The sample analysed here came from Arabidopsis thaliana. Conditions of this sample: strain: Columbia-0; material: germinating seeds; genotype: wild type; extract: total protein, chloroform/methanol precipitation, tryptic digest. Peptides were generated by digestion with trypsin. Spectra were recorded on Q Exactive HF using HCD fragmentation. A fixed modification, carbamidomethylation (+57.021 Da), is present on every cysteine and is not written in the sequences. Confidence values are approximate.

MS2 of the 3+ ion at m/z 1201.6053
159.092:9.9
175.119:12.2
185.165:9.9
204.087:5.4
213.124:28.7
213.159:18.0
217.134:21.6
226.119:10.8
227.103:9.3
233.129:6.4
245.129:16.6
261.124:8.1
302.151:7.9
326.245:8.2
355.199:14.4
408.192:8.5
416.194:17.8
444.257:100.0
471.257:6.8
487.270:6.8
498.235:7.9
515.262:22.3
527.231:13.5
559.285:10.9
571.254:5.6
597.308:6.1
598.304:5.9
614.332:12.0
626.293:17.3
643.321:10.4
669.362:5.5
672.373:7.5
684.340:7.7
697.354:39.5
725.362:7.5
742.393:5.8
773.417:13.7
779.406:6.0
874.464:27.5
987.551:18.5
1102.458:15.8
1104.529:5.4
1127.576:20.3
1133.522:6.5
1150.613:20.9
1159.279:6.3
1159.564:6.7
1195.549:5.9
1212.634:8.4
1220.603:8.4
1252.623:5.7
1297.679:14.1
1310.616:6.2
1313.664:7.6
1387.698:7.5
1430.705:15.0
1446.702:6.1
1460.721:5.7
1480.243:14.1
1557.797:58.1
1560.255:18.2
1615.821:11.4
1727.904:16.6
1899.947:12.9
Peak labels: y1 at 175.119; y4 at 444.257; y5 at 559.285; y6 at 672.373; y7 at 773.417; y8 at 874.464; y9 at 987.551; y10 at 1150.613; y11 at 1297.679; y13 at 1557.797; y13(2+) at 779.406; y15 at 1727.904; y17 at 1899.947; y20(2+) at 1127.576; y22(2+) at 1212.634; y24(2+) at 1313.664; y26(2+) at 1430.705; y27(2+) at 1480.243; b3 at 226.119; b7 at 643.321; b8 at 742.393; b6-17 at 527.231; b7-17 at 626.293; b8-17 at 725.362; internal-PF-28 at 217.134; internal-PE at 227.103; internal-PY-28 at 233.129; internal-PF at 245.129; internal-PY at 261.124; internal-PFG at 302.151; internal-PEK at 355.199; internal-PYF at 408.192; internal-PFGN at 416.194; internal-PFGNV at 515.262; internal-PYFY at 571.254; internal-PFGNVV at 614.332; internal-PYFYL at 684.340
ID: GAPFGNVVSFSDGLPEKGN[+0.9840]GIPYFYLTTLDPTAR picked at isotope +1 (prob. 90%)
Bonds covered: 18 of 33